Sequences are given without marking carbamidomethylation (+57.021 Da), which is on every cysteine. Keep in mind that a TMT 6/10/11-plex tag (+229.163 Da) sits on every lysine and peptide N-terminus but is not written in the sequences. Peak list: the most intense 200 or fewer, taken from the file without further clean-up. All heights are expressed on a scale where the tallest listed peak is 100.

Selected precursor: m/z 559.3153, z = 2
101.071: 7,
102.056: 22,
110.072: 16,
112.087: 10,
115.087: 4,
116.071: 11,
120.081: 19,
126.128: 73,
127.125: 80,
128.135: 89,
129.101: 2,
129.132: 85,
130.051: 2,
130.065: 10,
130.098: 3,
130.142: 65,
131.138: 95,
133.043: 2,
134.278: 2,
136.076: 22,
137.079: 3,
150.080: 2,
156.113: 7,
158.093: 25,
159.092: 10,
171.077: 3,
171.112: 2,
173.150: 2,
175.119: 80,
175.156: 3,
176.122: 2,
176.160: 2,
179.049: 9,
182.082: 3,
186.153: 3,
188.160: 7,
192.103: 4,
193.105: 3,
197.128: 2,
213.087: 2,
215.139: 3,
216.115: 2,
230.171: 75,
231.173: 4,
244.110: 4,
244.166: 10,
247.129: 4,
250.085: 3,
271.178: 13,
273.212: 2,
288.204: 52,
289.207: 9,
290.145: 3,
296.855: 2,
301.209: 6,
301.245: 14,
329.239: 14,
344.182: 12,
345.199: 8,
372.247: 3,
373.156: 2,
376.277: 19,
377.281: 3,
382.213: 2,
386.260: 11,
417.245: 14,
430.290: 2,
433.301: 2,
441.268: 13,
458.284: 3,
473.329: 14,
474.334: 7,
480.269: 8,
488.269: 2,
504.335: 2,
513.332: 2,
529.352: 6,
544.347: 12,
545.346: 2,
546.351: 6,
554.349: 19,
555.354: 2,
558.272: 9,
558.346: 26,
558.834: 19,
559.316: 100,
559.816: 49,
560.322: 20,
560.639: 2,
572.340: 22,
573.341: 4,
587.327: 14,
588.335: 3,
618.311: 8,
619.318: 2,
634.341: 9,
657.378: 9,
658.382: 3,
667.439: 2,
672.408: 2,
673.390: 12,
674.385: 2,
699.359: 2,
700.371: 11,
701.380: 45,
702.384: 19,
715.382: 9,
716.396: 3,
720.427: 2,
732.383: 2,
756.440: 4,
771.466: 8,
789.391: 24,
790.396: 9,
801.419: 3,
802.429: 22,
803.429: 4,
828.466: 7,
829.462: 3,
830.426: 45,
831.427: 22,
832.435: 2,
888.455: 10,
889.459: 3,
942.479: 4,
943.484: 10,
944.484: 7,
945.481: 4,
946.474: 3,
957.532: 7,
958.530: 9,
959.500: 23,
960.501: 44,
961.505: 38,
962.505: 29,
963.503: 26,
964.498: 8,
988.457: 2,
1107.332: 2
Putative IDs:
1. VGWEELR 98%
Mods: only the fixed ones
Chemical formula: C48[13C]4H81N12[15N]O14
Calculated mass: 1116.6130 Da
Precursor mass error: +2.7 ppm
Bonds covered: 6 of 6
Protein match: Reticulocalbin-3 (RCN3, Q96D15)
Taxon: Homo sapiens
Neutral mass: 1116.616 Da
Marked peaks: y1 at 175.119; y2 at 288.204; y3 at 417.245; y6 at 789.391; b1 at 329.239; b2 at 386.260; b3 at 572.340; b4 at 701.380; b5 at 830.426; y1-NH3 at 158.093; y2-NH3 at 271.178; a1 at 301.245; a3 at 544.347; a4 at 673.390; a5 at 802.429; precursor^2+ at 559.316; immonium E at 102.056; immonium R-NH3 at 112.087; immonium W at 159.092; intact tag at 230.171; reporter at 126.128; reporter at 127.125; reporter at 128.135; reporter at 129.132; reporter at 130.142; reporter at 131.138; y1 M+1 at 176.122; intact tag M+1 at 231.173; y2 M+1 at 289.207; a3 M+1 at 545.346; precursor^2+ M+1 at 559.816; precursor^2+ M+2 at 560.322; b3 M+1 at 573.341; b4 M+1 at 702.384; y6 M+1 at 790.396; a5 M+1 at 803.429; b5 M+1 at 831.427; b5 M+2 at 832.435

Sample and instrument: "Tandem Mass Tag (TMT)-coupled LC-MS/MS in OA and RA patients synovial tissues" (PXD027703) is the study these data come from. The sample originates from Homo sapiens. Synovial tissue lysed in SDT buffer (SDS, Tris, DTT), trypsin digestion, TMT labelling, high pH reversed-phase fractionation into fractions, LC-MS/MS on Q Exactive. enzyme=trypsin. Note that the data were acquired on Q Exactive with HCD fragmentation.